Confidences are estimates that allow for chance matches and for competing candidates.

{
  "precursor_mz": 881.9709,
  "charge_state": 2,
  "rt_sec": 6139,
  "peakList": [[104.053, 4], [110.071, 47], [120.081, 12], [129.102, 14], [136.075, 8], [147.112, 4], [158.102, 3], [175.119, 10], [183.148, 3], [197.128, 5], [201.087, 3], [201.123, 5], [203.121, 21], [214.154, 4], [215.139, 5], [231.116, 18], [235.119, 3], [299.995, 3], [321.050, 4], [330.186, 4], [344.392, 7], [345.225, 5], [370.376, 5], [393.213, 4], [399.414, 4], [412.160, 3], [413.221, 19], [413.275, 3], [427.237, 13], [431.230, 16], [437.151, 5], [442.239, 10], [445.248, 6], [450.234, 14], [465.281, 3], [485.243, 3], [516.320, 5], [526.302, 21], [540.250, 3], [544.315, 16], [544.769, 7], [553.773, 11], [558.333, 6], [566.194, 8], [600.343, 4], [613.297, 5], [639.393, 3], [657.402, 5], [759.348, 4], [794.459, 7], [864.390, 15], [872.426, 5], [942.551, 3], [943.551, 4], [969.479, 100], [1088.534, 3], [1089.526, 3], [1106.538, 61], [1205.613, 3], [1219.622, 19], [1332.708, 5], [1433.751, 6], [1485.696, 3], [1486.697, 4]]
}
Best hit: MVVTLIHPIAMDD[Dehydrated]GLR (fairly confident)
Chemical formula: C78H131N21O21S2 | Calculated mass: 1761.9270 Da | Intensity explained: 72% | Cleavages seen: 11 of 15 | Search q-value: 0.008 | Observed mass: 1761.927 Da | Order not shown by the fragments: M1-V2, A10-D12, G14-L15
What each peak is:
104.053 Imm-M
110.071 Imm-H
175.119 y1+
197.128 internal TL-H2O
201.123 internal VT
203.121 a2+
215.139 internal TL
231.116 b2+
235.119 internal HP
330.186 b3+
345.225 y3+
413.221 b4-H2O+
413.275 internal VVTL
431.230 b4+
442.239 y4+
465.281 internal TLIH
485.243 y9++
516.320 a5+
526.302 b5-H2O+
544.315 b5+
544.769 y10-H2O++
553.773 y10++
639.393 b6-H2O+
657.402 b6+
759.348 y7+
794.459 b7+
872.426 y8+
969.479 y9+
1088.534 y10-H2O+
1106.538 y10+
1219.622 y11+
1332.708 y12+
1433.751 y13+

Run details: Sample conditions: material: cell-free expression reaction (PURE system); time: 16 h at 37 °C; extract: tryptic digest. Proteolysis: trypsin. Analysis was carried out on Q Exactive.